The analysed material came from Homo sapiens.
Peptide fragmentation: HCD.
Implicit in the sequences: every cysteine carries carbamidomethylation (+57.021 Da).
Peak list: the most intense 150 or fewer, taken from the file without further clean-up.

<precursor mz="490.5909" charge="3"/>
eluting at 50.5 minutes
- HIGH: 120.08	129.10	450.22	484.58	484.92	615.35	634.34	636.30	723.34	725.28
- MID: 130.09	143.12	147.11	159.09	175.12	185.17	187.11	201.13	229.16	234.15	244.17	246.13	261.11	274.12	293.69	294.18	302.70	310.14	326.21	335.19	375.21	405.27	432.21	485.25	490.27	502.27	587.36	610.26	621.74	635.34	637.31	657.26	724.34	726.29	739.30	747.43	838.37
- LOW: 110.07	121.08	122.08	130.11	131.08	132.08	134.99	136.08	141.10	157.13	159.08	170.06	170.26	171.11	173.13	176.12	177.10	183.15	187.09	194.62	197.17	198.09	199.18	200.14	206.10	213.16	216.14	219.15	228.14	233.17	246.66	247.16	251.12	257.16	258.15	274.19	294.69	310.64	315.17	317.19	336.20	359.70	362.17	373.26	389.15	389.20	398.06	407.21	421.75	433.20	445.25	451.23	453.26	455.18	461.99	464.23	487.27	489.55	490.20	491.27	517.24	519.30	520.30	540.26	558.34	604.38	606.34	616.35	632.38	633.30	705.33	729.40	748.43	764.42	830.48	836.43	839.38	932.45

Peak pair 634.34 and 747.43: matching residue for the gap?
The gap amounts to 113.09; the matching residue is leucine or isoleucine (L/I) at residue mass 113.08.

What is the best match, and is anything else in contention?
* KMFIGGLSWDTSK, high

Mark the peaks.
147.11 [y_1]; 234.15 [y_2]; 335.19 [y_3]; 450.22 [y_4]; 636.30 [y_5]; 723.34 [y_6]; 362.17 [y_6^2+]; 407.21 [b_3]; 520.30 [b_4]; 634.34 [b_6]; 747.43 [b_7]; 129.10 [y_1-H2O]; 130.09 [y_1-NH3]; 216.14 [y_2-H2O]; 317.19 [y_3-H2O]; 159.09 [y_3-H2O^2+]; 432.21 [y_4-H2O]; 433.20 [y_4-NH3]; 310.14 [y_5-NH3^2+]; 705.33 [y_6-H2O]; 932.45 [y_9-H2O]; 484.58 [p-H2O^3+]; 484.92 [p-NH3^3+]; 143.12 [int IG-CO]; 171.11 [int IG]; 173.13 [int LS-CO]; 201.13 [int LS]; 228.14 [int IGG]; 246.13 [int SW-CO]; 258.15 [int GLS]; 274.12 [int SW]; 315.17 [int GGLS]; 375.21 [int FIGG]; 389.15 [int SWD]; 120.08 [imm(F)]; 121.08 [imm(F) isotope]; 130.11 [y_1-H2O isotope]; 310.64 [y_5-NH3^2+ isotope]; 336.20 [y_3 isotope]; 451.23 [y_4 isotope]; 485.25 [p-NH3^3+ isotope]; 635.34 [b_6 isotope]; 724.34 [y_6 isotope]; 748.43 [b_7 isotope]

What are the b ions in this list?
b3, b4, b6 and b7.

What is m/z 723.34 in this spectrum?
m/z 723.34: y_6, the last 6 residues (SWDTSK), charge 1+.

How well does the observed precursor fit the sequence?
The error is +8.4 ppm relative to the theoretical m/z of 490.5868.

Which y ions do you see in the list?
y1, y2, y3, y4, y5 and y6.